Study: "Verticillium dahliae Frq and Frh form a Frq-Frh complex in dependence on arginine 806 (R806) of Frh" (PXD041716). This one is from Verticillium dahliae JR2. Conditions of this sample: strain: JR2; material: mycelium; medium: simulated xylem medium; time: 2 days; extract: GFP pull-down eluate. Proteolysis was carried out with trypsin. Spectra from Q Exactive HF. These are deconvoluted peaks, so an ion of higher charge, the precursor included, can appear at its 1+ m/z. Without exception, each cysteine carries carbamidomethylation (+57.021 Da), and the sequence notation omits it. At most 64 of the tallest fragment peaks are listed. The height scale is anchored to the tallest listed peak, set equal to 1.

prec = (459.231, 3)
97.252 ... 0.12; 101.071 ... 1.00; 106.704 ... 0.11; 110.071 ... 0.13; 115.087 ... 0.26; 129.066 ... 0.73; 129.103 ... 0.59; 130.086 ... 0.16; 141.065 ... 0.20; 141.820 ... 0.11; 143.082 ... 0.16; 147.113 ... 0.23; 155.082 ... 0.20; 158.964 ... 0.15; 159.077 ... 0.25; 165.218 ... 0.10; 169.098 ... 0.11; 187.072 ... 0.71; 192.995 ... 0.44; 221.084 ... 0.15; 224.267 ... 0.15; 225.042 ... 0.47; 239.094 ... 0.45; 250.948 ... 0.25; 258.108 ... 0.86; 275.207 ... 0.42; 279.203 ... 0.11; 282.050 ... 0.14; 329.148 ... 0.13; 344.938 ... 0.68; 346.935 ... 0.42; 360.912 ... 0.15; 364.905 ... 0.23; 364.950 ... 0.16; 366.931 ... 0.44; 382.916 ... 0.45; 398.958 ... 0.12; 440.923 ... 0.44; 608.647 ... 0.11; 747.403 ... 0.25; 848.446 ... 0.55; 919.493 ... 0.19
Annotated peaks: 147.11 y1 | 275.21 y2 | 747.40 y7 | 848.45 y8 | 919.49 y9 | 129.07 b2 | 129.10 y1-H2O | 130.09 y1-NH3 | 101.07 a2 | 258.11 internal-AAD | 329.15 internal-AADA
Possible peptides:
* GAADAAATGNSVDKK - probable
Chemical formula: C55H94N18O23; Cleavages seen: 6 of 14; Measured neutral mass: 1374.671 Da; Order taken from the database: G1-A2, A3-A6, G9-D13